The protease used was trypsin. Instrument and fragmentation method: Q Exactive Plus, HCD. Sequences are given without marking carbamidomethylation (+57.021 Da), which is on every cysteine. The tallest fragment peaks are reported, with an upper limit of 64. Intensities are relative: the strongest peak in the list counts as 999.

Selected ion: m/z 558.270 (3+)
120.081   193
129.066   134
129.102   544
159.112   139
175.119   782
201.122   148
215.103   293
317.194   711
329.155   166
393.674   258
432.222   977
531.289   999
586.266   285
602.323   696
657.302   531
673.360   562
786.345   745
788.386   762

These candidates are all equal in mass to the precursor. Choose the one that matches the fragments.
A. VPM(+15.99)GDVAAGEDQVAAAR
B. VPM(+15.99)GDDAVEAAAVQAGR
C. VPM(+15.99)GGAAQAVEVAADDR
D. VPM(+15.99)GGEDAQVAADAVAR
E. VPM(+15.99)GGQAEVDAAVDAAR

E, that is, VPM(+15.99)GGQAEVDAAVDAAR. Matches among the b and y ions: 2 for A, 1 for B, 1 for C, 4 for D and 10 for E.

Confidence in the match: fairly high
Ion assignments: 175.119 y1; 317.194 y3; 432.222 y4; 531.289 y5; 602.323 y6; 673.360 y7; 788.386 y8; 586.266 b6; 657.302 b7; 786.345 b8; 215.103 int(VD)